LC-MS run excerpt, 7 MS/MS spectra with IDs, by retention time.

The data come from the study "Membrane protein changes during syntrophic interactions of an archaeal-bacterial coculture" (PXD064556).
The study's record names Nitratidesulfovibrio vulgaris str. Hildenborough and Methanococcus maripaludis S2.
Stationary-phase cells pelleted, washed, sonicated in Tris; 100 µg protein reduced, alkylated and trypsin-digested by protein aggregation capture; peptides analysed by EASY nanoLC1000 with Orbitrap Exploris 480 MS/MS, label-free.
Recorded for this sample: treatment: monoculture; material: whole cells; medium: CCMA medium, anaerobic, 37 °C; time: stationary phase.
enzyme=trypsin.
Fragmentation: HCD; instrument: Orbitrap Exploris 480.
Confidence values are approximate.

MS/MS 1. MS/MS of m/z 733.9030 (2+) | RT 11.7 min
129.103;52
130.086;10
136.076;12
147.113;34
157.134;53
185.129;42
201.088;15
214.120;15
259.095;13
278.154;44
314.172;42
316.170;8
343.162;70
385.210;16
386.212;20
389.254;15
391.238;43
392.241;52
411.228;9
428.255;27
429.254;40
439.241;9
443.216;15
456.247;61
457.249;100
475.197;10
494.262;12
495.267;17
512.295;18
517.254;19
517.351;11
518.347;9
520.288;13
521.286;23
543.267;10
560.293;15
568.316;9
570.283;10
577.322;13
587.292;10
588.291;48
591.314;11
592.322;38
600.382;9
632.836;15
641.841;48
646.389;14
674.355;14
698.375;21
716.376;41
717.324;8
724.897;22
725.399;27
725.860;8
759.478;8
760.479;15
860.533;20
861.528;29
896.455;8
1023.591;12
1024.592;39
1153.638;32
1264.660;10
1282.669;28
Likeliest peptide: ALEEYTIEKNKK picked at isotope +1
Reliability: high
Competing matches: n/a
Calculated mass: 1464.7824 Da; Share of listed intensity explained: 32%; Stretches of unproven order: A1-L2, N10-K11
Fragment assignments:
129.103;52 "y1-H2O"
130.086;10 "y1-NH3"
136.076;12 "imm. Y"
147.113;34 "y1"
157.134;53 "a2"
185.129;42 "b2"
201.088;15 "unassigned"
214.120;15 "unassigned"
259.095;13 "unassigned"
278.154;44 "unassigned"
314.172;42 "b3"
316.170;8 "unassigned"
343.162;70 "unassigned"
385.210;16 "unassigned"
386.212;20 "unassigned"
389.254;15 "y3"
391.238;43 "unassigned"
392.241;52 "unassigned"
411.228;9 "unassigned"
428.255;27 "unassigned"
429.254;40 "unassigned"
439.241;9 "unassigned"
443.216;15 "b4"
456.247;61 "unassigned"
457.249;100 "unassigned"
475.197;10 "unassigned"
494.262;12 "unassigned"
495.267;17 "unassigned"
512.295;18 "y8++"
517.254;19 "unassigned"
517.351;11 "y4"
518.347;9 "unassigned"
520.288;13 "unassigned"
521.286;23 "unassigned"
543.267;10 "unassigned"
560.293;15 "unassigned"
568.316;9 "unassigned"
570.283;10 "unassigned"
577.322;13 "unassigned"
587.292;10 "b10-H2O++"
588.291;48 "unassigned"
591.314;11 "unassigned"
592.322;38 "unassigned"
600.382;9 "unassigned"
632.836;15 "y10-NH3++"
641.841;48 "unassigned"
646.389;14 "y5"
674.355;14 "unassigned"
698.375;21 "unassigned"
716.376;41 "unassigned"
717.324;8 "unassigned"
724.897;22 "prec-NH3++"
725.399;27 "prec-NH3++ 13C"
725.860;8 "unassigned"
759.478;8 "y6"
760.479;15 "y6 13C"
860.533;20 "y7"
861.528;29 "unassigned"
896.455;8 "unassigned"
1023.591;12 "y8"
1024.592;39 "y8 13C"
1153.638;32 "unassigned"
1264.660;10 "y10-NH3"
1282.669;28 "unassigned"

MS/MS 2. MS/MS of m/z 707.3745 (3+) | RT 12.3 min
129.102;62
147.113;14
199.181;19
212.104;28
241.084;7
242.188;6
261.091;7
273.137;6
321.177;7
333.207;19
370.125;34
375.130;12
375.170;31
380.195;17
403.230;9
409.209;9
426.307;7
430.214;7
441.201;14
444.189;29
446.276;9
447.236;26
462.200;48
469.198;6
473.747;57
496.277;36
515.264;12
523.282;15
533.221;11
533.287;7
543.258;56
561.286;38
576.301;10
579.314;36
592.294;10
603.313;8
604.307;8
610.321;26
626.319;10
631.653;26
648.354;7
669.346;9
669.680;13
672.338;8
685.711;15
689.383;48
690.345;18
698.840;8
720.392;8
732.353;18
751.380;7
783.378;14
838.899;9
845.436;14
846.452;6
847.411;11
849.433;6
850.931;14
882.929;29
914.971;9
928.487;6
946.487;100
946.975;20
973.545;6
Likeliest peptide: ILKAQGTAESM(ox)KIEAEGQAK picked at isotope +1
Reliability: high
Competing matches: n/a
Calculated mass: 2118.0991 Da; Share of listed intensity explained: 28%; Stretches of unproven order: G6-E9, S10-M11, A15-E16, G17-A19
Fragment assignments:
129.102;62 "y1-H2O"
147.113;14 "y1"
199.181;19 "a2"
212.104;28 "unassigned"
241.084;7 "unassigned"
242.188;6 "unassigned"
261.091;7 "unassigned"
273.137;6 "unassigned"
321.177;7 "unassigned"
333.207;19 "unassigned"
370.125;34 "unassigned"
375.130;12 "unassigned"
375.170;31 "unassigned"
380.195;17 "unassigned"
403.230;9 "y4"
409.209;9 "unassigned"
426.307;7 "b4"
430.214;7 "unassigned"
441.201;14 "unassigned"
444.189;29 "unassigned"
446.276;9 "unassigned"
447.236;26 "unassigned"
462.200;48 "unassigned"
469.198;6 "unassigned"
473.747;57 "unassigned"
496.277;36 "unassigned"
515.264;12 "unassigned"
523.282;15 "unassigned"
533.221;11 "unassigned"
533.287;7 "unassigned"
543.258;56 "unassigned"
561.286;38 "unassigned"
576.301;10 "unassigned"
579.314;36 "unassigned"
592.294;10 "unassigned"
603.313;8 "y6"
604.307;8 "y11++"
610.321;26 "unassigned"
626.319;10 "unassigned"
631.653;26 "y18+++"
648.354;7 "unassigned"
669.346;9 "y19+++"
669.680;13 "y19+++ 13C"
672.338;8 "unassigned"
685.711;15 "prec-CH4SO+++"
689.383;48 "unassigned"
690.345;18 "unassigned"
698.840;8 "unassigned"
720.392;8 "unassigned"
732.353;18 "y7"
751.380;7 "y15-CH4SO++"
783.378;14 "y15++"
838.899;9 "y16-NH3++"
845.436;14 "y8"
846.452;6 "unassigned"
847.411;11 "y16++"
849.433;6 "unassigned"
850.931;14 "y17-CH4SO++"
882.929;29 "y17++"
914.971;9 "y18-CH4SO++"
928.487;6 "unassigned"
946.487;100 "unassigned"
946.975;20 "y18++"
973.545;6 "y9"

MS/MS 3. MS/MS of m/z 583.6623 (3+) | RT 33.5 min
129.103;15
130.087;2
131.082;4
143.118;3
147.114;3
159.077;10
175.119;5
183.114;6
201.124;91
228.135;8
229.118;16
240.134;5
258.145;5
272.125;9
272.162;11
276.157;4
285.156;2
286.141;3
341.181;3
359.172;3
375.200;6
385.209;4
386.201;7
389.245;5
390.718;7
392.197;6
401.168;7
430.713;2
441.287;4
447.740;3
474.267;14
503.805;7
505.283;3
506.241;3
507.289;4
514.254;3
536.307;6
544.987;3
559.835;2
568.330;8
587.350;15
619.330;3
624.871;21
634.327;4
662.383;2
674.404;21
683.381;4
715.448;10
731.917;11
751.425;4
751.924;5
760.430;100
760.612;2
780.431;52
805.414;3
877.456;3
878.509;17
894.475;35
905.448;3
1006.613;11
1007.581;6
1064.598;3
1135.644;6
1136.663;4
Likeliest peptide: DLGDVLEKYKIVAER picked at isotope +1
Reliability: high
Competing matches: n/a
Calculated mass: 1746.9516 Da; Share of listed intensity explained: 61%; Stretches of unproven order: A13-E14
Fragment assignments:
129.103;15 "unassigned"
130.087;2 "unassigned"
131.082;4 "unassigned"
143.118;3 "unassigned"
147.114;3 "unassigned"
159.077;10 "unassigned"
175.119;5 "y1"
183.114;6 "unassigned"
201.124;91 "a2"
228.135;8 "unassigned"
229.118;16 "b2"
240.134;5 "unassigned"
258.145;5 "a3"
272.125;9 "internal-GDV"
272.162;11 "unassigned"
276.157;4 "unassigned"
285.156;2 "unassigned"
286.141;3 "b3"
341.181;3 "unassigned"
359.172;3 "unassigned"
375.200;6 "y3"
385.209;4 "internal-LGDV"
386.201;7 "unassigned"
389.245;5 "unassigned"
390.718;7 "unassigned"
392.197;6 "unassigned"
401.168;7 "b4"
430.713;2 "unassigned"
441.287;4 "unassigned"
447.740;3 "unassigned"
474.267;14 "y4"
503.805;7 "y8++"
505.283;3 "unassigned"
506.241;3 "unassigned"
507.289;4 "y13+++"
514.254;3 "unassigned"
536.307;6 "unassigned"
544.987;3 "y14+++"
559.835;2 "unassigned"
568.330;8 "y9++"
587.350;15 "y5"
619.330;3 "unassigned"
624.871;21 "y10++"
634.327;4 "unassigned"
662.383;2 "unassigned"
674.404;21 "y11++"
683.381;4 "unassigned"
715.448;10 "y6"
731.917;11 "y12++"
751.425;4 "y13-H2O++"
751.924;5 "y13-NH3++"
760.430;100 "y13++"
760.612;2 "unassigned"
780.431;52 "unassigned"
805.414;3 "unassigned"
877.456;3 "unassigned"
878.509;17 "y7"
894.475;35 "unassigned"
905.448;3 "unassigned"
1006.613;11 "y8"
1007.581;6 "unassigned"
1064.598;3 "unassigned"
1135.644;6 "y9"
1136.663;4 "unassigned"

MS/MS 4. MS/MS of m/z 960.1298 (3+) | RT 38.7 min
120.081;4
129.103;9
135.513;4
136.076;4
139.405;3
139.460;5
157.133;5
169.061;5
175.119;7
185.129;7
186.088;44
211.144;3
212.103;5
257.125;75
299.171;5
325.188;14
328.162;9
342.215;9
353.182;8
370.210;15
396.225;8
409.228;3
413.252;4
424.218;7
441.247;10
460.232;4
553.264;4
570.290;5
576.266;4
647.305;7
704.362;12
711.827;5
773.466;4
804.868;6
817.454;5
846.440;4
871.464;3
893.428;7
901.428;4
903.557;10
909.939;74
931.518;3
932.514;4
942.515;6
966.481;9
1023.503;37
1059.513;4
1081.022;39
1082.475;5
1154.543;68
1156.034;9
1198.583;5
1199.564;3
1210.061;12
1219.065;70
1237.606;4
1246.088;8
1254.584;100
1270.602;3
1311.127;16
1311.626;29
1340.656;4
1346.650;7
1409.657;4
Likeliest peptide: ANALAEFDNIPLWEERDLTNSSSER picked at isotope +1
Reliability: high
Competing matches: n/a
Calculated mass: 2876.3577 Da; Share of listed intensity explained: 83%; Stretches of unproven order: A1-N2, P11-L12, E15-D17, L18-E24
Fragment assignments:
120.081;4 "imm. F"
129.103;9 "unassigned"
135.513;4 "unassigned"
136.076;4 "unassigned"
139.405;3 "unassigned"
139.460;5 "unassigned"
157.133;5 "internal-AL-CO"
169.061;5 "b2-NH3"
175.119;7 "y1"
185.129;7 "internal-AL"
186.088;44 "b2"
211.144;3 "internal-IP"
212.103;5 "unassigned"
257.125;75 "b3"
299.171;5 "internal-NAL"
325.188;14 "internal-NIP"
328.162;9 "unassigned"
342.215;9 "a4"
353.182;8 "b4-NH3"
370.210;15 "b4"
396.225;8 "unassigned"
409.228;3 "unassigned"
413.252;4 "a5"
424.218;7 "b5-NH3"
441.247;10 "b5"
460.232;4 "unassigned"
553.264;4 "b6-NH3"
570.290;5 "b6"
576.266;4 "unassigned"
647.305;7 "y11++"
704.362;12 "unassigned"
711.827;5 "y12++"
773.466;4 "unassigned"
804.868;6 "y13++"
817.454;5 "unassigned"
846.440;4 "unassigned"
871.464;3 "unassigned"
893.428;7 "y8"
901.428;4 "y15-NH3++"
903.557;10 "unassigned"
909.939;74 "y15++"
931.518;3 "unassigned"
932.514;4 "unassigned"
942.515;6 "unassigned"
966.481;9 "y16++"
1023.503;37 "y17++"
1059.513;4 "b10"
1081.022;39 "y18++"
1082.475;5 "unassigned"
1154.543;68 "y19++"
1156.034;9 "unassigned"
1198.583;5 "unassigned"
1199.564;3 "unassigned"
1210.061;12 "y20-H2O++"
1219.065;70 "y20++"
1237.606;4 "unassigned"
1246.088;8 "y21-NH3++"
1254.584;100 "y21++"
1270.602;3 "unassigned"
1311.127;16 "y22++"
1311.626;29 "y22++ 13C"
1340.656;4 "unassigned"
1346.650;7 "y23++"
1409.657;4 "unassigned"

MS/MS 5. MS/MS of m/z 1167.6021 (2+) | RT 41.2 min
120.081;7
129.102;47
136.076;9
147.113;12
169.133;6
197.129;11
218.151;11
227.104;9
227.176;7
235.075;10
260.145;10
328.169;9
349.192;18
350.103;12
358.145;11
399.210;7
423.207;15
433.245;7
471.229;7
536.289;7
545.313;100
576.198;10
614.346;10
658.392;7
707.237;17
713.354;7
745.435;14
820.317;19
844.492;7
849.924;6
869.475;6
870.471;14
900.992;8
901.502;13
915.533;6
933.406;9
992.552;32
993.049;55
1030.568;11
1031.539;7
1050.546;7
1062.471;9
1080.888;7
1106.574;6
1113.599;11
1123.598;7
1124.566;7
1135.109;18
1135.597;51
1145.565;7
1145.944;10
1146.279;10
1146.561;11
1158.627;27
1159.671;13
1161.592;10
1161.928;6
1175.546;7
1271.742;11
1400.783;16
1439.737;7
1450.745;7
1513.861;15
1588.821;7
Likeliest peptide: M(ox)SDPEMILEIKDAVSIPVMAK picked at isotope +1
Reliability: high
Competing matches: n/a
Calculated mass: 2332.1728 Da; Share of listed intensity explained: 55%; Stretches of unproven order: M1-S2, P4-E5, P17-V18
Fragment assignments:
120.081;7 "unassigned"
129.102;47 "y1-H2O"
136.076;9 "unassigned"
147.113;12 "y1"
169.133;6 "unassigned"
197.129;11 "unassigned"
218.151;11 "y2"
227.104;9 "unassigned"
227.176;7 "unassigned"
235.075;10 "b2"
260.145;10 "unassigned"
328.169;9 "internal-PVM"
349.192;18 "y3"
350.103;12 "b3"
358.145;11 "internal-PEM"
399.210;7 "unassigned"
423.207;15 "unassigned"
433.245;7 "unassigned"
471.229;7 "internal-PEMI"
536.289;7 "unassigned"
545.313;100 "y5"
576.198;10 "b5"
614.346;10 "unassigned"
658.392;7 "y6"
707.237;17 "b6"
713.354;7 "internal-PEMILE"
745.435;14 "y7"
820.317;19 "b7"
844.492;7 "y8"
849.924;6 "unassigned"
869.475;6 "unassigned"
870.471;14 "unassigned"
900.992;8 "unassigned"
901.502;13 "unassigned"
915.533;6 "y9"
933.406;9 "b8"
992.552;32 "y18++"
993.049;55 "y18++ 13C"
1030.568;11 "y10"
1031.539;7 "unassigned"
1050.546;7 "unassigned"
1062.471;9 "unassigned"
1080.888;7 "unassigned"
1106.574;6 "unassigned"
1113.599;11 "unassigned"
1123.598;7 "unassigned"
1124.566;7 "unassigned"
1135.109;18 "unassigned"
1135.597;51 "unassigned"
1145.565;7 "unassigned"
1145.944;10 "unassigned"
1146.279;10 "unassigned"
1146.561;11 "unassigned"
1158.627;27 "unassigned"
1159.671;13 "unassigned"
1161.592;10 "unassigned"
1161.928;6 "unassigned"
1175.546;7 "b10"
1271.742;11 "y12"
1400.783;16 "y13"
1439.737;7 "unassigned"
1450.745;7 "unassigned"
1513.861;15 "y14"
1588.821;7 "unassigned"

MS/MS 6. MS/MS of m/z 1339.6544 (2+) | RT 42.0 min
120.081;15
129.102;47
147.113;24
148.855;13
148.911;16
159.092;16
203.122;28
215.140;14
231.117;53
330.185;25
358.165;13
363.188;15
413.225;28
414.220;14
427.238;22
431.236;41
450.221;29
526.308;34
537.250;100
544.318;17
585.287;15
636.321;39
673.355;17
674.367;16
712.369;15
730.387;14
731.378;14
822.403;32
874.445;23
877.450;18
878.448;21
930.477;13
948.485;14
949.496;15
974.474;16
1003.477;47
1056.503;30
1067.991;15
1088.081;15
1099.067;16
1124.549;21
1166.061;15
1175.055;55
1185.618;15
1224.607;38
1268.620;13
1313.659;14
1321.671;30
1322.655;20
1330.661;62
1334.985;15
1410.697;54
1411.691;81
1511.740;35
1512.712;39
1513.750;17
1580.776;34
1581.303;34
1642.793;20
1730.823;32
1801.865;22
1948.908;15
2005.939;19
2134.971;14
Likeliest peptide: MVVTLEGFASMTPEKSFWVSSSEK picked at isotope +1
Reliability: high
Competing matches: n/a
Calculated mass: 2676.2815 Da; Share of listed intensity explained: 55%; Stretches of unproven order: M1-V2, P13-K15, S16-F17, S22-E23
Fragment assignments:
120.081;15 "imm. F"
129.102;47 "y1-H2O"
147.113;24 "y1"
148.855;13 "unassigned"
148.911;16 "unassigned"
159.092;16 "imm. W"
203.122;28 "a2"
215.140;14 "internal-TL"
231.117;53 "b2"
330.185;25 "b3"
358.165;13 "unassigned"
363.188;15 "y3"
413.225;28 "b4-H2O"
414.220;14 "unassigned"
427.238;22 "unassigned"
431.236;41 "b4"
450.221;29 "y4"
526.308;34 "b5-H2O"
537.250;100 "y5"
544.318;17 "b5"
585.287;15 "unassigned"
636.321;39 "y6"
673.355;17 "b6"
674.367;16 "unassigned"
712.369;15 "b7-H2O"
730.387;14 "b7"
731.378;14 "unassigned"
822.403;32 "y7"
874.445;23 "unassigned"
877.450;18 "b8"
878.448;21 "b8 13C"
930.477;13 "b9-H2O"
948.485;14 "b9"
949.496;15 "b9 13C"
974.474;16 "y17++"
1003.477;47 "unassigned"
1056.503;30 "y9"
1067.991;15 "unassigned"
1088.081;15 "unassigned"
1099.067;16 "unassigned"
1124.549;21 "unassigned"
1166.061;15 "y21-NH3++"
1175.055;55 "unassigned"
1185.618;15 "unassigned"
1224.607;38 "unassigned"
1268.620;13 "unassigned"
1313.659;14 "unassigned"
1321.671;30 "unassigned"
1322.655;20 "unassigned"
1330.661;62 "unassigned"
1334.985;15 "unassigned"
1410.697;54 "y12"
1411.691;81 "y12 13C"
1511.740;35 "y13"
1512.712;39 "unassigned"
1513.750;17 "unassigned"
1580.776;34 "unassigned"
1581.303;34 "unassigned"
1642.793;20 "y14"
1730.823;32 "unassigned"
1801.865;22 "unassigned"
1948.908;15 "unassigned"
2005.939;19 "unassigned"
2134.971;14 "unassigned"

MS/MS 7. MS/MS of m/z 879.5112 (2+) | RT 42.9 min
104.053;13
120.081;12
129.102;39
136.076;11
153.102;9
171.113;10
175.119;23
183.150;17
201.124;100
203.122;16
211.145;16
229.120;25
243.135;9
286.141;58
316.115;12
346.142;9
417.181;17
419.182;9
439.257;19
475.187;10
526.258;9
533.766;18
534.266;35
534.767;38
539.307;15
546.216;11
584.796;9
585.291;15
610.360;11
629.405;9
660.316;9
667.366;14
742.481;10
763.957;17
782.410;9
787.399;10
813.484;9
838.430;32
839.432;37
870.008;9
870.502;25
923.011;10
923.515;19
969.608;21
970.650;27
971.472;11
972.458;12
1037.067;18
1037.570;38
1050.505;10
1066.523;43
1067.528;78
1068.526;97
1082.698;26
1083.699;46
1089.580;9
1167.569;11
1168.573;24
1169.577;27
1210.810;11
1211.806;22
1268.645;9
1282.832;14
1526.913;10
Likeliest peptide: MVDEAKLNLIEIVLR picked at isotope +2
Reliability: fairly high
Competing matches: n/a
Calculated mass: 1754.9964 Da; Share of listed intensity explained: 20%; Stretches of unproven order: M1-D3, N8-L9, E11-L14
Fragment assignments:
104.053;13 "imm. M"
120.081;12 "unassigned"
129.102;39 "unassigned"
136.076;11 "unassigned"
153.102;9 "unassigned"
171.113;10 "unassigned"
175.119;23 "y1"
183.150;17 "unassigned"
201.124;100 "unassigned"
203.122;16 "a2"
211.145;16 "unassigned"
229.120;25 "unassigned"
243.135;9 "unassigned"
286.141;58 "unassigned"
316.115;12 "unassigned"
346.142;9 "b3"
417.181;17 "unassigned"
419.182;9 "unassigned"
439.257;19 "unassigned"
475.187;10 "b4"
526.258;9 "unassigned"
533.766;18 "unassigned"
534.266;35 "unassigned"
534.767;38 "unassigned"
539.307;15 "unassigned"
546.216;11 "b5"
584.796;9 "unassigned"
585.291;15 "unassigned"
610.360;11 "unassigned"
629.405;9 "y5"
660.316;9 "unassigned"
667.366;14 "unassigned"
742.481;10 "y6"
763.957;17 "unassigned"
782.410;9 "unassigned"
787.399;10 "b7"
813.484;9 "unassigned"
838.430;32 "unassigned"
839.432;37 "unassigned"
870.008;9 "prec-NH3++"
870.502;25 "prec-NH3++ 13C"
923.011;10 "unassigned"
923.515;19 "unassigned"
969.608;21 "y8"
970.650;27 "unassigned"
971.472;11 "unassigned"
972.458;12 "unassigned"
1037.067;18 "unassigned"
1037.570;38 "unassigned"
1050.505;10 "unassigned"
1066.523;43 "unassigned"
1067.528;78 "unassigned"
1068.526;97 "unassigned"
1082.698;26 "y9"
1083.699;46 "y9 13C"
1089.580;9 "unassigned"
1167.569;11 "unassigned"
1168.573;24 "unassigned"
1169.577;27 "unassigned"
1210.810;11 "y10"
1211.806;22 "y10 13C"
1268.645;9 "unassigned"
1282.832;14 "unassigned"
1526.913;10 "unassigned"